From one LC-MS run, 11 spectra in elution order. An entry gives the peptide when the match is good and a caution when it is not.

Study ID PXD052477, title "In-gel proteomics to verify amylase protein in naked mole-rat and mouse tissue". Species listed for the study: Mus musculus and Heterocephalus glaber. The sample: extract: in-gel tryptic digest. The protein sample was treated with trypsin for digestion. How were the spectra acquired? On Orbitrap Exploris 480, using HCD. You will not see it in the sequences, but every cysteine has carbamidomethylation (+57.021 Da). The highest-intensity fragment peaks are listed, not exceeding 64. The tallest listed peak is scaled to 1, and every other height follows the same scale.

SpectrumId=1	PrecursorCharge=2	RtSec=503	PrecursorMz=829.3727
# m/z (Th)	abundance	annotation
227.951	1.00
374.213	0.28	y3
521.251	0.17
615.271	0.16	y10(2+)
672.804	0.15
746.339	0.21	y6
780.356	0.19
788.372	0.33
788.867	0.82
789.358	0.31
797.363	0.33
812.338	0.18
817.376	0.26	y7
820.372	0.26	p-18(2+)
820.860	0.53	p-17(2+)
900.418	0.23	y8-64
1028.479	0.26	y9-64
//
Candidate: QSVNHQM[Oxidation]AQEDAQR (90%)
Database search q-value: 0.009

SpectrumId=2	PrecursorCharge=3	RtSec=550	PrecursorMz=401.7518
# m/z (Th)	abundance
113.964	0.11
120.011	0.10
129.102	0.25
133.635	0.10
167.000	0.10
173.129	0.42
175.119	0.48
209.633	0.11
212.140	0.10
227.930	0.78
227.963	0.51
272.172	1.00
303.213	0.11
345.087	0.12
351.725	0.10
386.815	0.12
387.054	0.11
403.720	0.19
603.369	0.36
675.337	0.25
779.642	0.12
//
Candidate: no reliable match

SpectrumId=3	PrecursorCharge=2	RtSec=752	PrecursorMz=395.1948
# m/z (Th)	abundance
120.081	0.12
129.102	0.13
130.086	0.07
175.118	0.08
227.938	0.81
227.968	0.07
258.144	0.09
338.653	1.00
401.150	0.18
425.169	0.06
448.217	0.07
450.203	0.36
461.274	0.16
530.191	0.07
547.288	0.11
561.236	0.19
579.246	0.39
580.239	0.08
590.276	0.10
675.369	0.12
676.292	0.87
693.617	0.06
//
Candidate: unidentified

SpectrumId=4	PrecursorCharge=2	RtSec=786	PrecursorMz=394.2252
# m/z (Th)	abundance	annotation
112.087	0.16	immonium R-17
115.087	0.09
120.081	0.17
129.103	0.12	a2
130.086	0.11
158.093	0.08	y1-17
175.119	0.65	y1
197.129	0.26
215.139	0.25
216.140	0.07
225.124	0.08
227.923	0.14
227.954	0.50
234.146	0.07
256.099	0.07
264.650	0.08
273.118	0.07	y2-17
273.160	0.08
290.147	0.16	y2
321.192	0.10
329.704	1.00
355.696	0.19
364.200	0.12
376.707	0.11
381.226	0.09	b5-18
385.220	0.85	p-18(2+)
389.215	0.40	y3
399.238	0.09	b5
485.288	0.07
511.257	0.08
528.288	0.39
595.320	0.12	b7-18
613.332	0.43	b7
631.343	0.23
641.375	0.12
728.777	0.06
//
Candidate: GVKGGVDR (60%)

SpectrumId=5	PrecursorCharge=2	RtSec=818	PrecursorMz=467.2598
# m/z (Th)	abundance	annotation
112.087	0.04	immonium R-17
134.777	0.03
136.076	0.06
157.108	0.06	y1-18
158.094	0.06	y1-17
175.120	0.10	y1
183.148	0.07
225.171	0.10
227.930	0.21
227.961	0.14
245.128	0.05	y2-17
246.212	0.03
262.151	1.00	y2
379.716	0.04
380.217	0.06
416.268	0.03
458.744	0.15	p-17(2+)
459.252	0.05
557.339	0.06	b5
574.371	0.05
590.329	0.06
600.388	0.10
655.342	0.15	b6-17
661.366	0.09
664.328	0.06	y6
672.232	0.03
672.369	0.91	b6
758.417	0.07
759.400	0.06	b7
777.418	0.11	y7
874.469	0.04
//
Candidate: RISSLDSR (85%)
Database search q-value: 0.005
Source protein: Synaptotagmin-17 (Syt17, Q920M7)

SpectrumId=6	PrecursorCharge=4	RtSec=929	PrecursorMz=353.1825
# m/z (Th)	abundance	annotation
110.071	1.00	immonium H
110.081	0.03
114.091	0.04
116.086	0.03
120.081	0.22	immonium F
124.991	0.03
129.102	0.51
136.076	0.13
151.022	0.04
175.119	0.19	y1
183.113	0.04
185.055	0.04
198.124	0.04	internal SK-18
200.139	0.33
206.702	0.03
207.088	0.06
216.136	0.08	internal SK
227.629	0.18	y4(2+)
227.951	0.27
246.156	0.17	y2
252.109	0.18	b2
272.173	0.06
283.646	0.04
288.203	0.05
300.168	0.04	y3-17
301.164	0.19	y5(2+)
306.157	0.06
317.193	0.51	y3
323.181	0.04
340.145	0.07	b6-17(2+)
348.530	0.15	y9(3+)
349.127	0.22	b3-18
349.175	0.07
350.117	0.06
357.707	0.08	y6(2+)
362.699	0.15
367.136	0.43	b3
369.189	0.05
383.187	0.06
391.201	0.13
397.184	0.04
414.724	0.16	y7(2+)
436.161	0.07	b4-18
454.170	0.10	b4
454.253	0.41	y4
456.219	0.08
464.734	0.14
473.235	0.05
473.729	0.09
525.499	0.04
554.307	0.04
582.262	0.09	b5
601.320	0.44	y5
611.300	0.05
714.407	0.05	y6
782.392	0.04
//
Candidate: HNDSKNIFHAAR (99%)
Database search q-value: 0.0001

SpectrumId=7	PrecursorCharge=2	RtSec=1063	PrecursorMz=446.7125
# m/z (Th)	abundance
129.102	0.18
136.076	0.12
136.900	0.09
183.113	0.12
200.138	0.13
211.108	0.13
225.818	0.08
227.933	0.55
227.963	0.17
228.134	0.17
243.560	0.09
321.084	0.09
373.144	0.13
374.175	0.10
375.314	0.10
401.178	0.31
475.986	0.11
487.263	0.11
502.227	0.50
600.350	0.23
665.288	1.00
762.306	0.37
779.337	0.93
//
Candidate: none found

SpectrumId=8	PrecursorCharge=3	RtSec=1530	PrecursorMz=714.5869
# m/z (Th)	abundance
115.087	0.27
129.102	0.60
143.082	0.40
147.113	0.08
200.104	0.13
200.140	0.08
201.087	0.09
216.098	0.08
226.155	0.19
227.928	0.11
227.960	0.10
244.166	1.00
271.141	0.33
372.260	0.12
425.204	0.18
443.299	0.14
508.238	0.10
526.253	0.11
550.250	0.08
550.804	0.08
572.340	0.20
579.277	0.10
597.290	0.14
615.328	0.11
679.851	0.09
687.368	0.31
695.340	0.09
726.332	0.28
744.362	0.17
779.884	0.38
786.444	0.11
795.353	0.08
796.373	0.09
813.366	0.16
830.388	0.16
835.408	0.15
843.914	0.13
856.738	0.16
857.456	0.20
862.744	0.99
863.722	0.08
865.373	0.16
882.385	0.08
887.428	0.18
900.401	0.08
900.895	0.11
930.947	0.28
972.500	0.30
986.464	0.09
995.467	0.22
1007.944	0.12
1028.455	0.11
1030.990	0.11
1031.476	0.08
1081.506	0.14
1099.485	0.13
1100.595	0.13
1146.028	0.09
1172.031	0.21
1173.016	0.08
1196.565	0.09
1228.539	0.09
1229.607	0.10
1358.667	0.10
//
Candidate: unassigned
Seems to contain ions of: AAQPPTETAESSQAEEEKDAVDEAKPK (4+), giving b2 (143.082) | y1 (147.113) | y2 (244.166) | b3 (271.141) | y3 (372.260) | y4 (443.299) | y5 (572.340) | y6 (687.368) | b7 (695.340) | y9 (972.500) | y10 (1100.595)

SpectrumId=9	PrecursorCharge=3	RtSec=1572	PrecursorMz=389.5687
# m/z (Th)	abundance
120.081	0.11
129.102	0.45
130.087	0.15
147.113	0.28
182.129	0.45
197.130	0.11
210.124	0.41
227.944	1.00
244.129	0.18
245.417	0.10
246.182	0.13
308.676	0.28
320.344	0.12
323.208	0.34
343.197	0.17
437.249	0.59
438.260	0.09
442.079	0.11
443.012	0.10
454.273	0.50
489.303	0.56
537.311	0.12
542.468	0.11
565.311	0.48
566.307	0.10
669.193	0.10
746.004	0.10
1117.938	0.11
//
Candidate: no peptide assigned

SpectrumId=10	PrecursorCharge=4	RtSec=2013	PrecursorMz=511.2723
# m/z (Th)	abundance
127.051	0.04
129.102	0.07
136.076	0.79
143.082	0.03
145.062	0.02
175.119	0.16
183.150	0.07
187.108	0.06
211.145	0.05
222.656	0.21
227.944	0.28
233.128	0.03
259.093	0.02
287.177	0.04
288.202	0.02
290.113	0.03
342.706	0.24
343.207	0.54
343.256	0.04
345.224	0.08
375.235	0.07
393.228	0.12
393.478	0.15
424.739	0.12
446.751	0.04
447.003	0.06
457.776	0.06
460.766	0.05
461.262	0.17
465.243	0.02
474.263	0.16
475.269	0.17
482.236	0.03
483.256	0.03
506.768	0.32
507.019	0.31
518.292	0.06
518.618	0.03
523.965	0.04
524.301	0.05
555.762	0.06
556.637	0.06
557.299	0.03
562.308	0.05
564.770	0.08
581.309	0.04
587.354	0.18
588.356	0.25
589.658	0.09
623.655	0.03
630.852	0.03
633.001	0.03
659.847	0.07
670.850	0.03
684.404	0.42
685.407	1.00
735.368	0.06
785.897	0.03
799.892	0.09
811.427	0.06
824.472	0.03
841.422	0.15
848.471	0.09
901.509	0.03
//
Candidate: not identified

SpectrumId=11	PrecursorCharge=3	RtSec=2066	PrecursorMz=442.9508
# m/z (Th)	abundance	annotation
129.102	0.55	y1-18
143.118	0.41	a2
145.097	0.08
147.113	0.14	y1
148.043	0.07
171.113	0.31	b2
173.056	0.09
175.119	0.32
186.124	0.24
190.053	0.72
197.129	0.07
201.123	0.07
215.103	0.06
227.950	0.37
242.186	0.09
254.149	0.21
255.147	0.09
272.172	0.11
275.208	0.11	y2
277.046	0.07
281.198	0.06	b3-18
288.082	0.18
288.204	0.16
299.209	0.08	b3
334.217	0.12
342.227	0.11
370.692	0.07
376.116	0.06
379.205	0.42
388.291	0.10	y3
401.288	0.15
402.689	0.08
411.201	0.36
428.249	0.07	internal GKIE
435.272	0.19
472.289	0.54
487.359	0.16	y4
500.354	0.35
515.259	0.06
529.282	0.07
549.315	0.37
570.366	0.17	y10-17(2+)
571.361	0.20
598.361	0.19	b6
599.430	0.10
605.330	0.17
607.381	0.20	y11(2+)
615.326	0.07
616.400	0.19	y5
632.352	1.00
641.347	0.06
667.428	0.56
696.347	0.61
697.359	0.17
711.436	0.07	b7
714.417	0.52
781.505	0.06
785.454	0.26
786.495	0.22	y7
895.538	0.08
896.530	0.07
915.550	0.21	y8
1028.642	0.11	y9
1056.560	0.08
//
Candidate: IGKIEGLEVLKK (99%)
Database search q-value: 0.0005
Source protein: Protein phosphatase 1 regulatory subunit 7 (Ppp1r7, Q3UM45)